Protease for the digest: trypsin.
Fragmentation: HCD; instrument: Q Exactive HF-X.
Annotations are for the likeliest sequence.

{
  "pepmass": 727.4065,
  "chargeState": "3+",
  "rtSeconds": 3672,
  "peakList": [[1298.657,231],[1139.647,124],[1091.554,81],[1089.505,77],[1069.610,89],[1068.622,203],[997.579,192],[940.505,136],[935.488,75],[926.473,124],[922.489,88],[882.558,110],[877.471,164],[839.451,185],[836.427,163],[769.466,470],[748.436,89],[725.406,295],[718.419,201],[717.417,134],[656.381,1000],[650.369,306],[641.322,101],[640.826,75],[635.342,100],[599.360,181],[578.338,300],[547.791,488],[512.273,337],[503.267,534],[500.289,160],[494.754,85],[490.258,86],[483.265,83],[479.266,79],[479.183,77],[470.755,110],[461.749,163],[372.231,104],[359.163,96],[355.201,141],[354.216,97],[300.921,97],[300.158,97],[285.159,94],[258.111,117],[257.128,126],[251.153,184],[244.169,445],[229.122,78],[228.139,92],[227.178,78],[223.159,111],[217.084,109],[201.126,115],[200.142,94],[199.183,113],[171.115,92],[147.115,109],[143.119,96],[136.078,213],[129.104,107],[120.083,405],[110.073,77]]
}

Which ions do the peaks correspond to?
y1 +K 147.115
y2 +P 244.169
y3 +Q 372.231
y4 +Q 500.289
y5 +V 599.360
y6 +G 656.381
y7 +L 769.466
y8 +L 882.558
y9 +D 997.579
y10 +A 1068.622
y11 +A 1139.647
b2 +HI 251.153
b4 +ID 479.266
b5 +V 578.338
b6 +F 725.406
b7 +N 839.451
b8 +T 940.505
b8++ 470.755
b12 1298.657
y1-H2O 129.104
y3-H2O 354.216
y3-NH3 355.201
y4-NH3 483.265
b8-H2O 922.489
b8-H2O++ 461.749
b9-H2O++ 512.273
b10-H2O++ 547.791
b12-H2O++ 640.826
b12-NH3++ 641.322
a2 223.159
internal LG-CO 143.119
internal LG 171.115
internal II-CO 199.183
internal VQ-CO 200.142
internal ID-CO 201.126
internal II 227.178
internal VQ 228.139
internal ID 229.122
internal QQ 257.128
internal AAD 258.111
internal GVQ 285.159
internal ADL 300.158
internal TAAD 359.163
immonium H 110.073
immonium F 120.083

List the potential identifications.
{"HIIDVFNTTAADLLGVQQPK": "99%"}

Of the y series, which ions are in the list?
y1, y2, y3, y4, y5, y6, y7, y8, y9, y10 and y11.